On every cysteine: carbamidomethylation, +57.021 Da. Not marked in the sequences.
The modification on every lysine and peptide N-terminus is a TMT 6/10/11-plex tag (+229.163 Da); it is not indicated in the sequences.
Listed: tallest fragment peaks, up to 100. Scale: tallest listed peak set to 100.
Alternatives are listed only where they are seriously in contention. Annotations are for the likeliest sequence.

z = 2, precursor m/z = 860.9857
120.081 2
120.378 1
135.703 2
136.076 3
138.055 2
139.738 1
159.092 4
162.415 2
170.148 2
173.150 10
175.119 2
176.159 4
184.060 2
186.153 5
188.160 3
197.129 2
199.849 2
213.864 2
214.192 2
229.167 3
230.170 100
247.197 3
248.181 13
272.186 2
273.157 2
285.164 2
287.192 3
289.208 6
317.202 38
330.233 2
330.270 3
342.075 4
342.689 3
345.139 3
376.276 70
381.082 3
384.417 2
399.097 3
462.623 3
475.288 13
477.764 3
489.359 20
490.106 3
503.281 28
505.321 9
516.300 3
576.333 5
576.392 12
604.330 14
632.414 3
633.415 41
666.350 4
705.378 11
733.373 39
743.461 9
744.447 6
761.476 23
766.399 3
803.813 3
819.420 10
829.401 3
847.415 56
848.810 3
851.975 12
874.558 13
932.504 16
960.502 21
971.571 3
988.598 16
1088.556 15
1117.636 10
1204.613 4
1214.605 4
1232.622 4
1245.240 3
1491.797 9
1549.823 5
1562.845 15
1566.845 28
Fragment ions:
376.276 y1
489.359 y2
576.392 y3
633.415 y4
761.476 y5
874.558 y6
988.598 y7
1117.636 y8
317.202 b1
503.281 b2
604.330 b3
733.373 b4
847.415 b5
960.502 b6
1088.556 b7
1232.622 b9
743.461 y5-H2O
744.447 y5-NH3
971.571 y7-NH3
829.401 b5-H2O
1214.605 b9-H2O
289.208 a1
475.288 a2
576.333 a3
705.378 a4
819.420 a5
932.504 a6
1204.613 a9
851.975 prec-H2O(2+)
345.139 internal TEN
159.092 immonium W
230.170 cleaved tag
Possible peptides:
* SWTENIQGSIK	0.99
Calculated monoisotopic mass: 1719.9561 Da | Backbone bonds with an ion: 10 of 10 | Protein's organism: Homo sapiens | Order taken from the database: none

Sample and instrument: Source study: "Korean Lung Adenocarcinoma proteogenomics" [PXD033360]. The biological material was derived from Homo sapiens. Sample conditions: material: lung tissue; clinical group: never-smoker lung adenocarcinoma without EGFR or ALK alteration; extract: tryptic peptides, high-pH reversed-phase fraction, global proteome; fraction: 6. The peptides come from proteins digested with trypsin. Tandem mass spectra were obtained on Q Exactive by means of HCD fragmentation.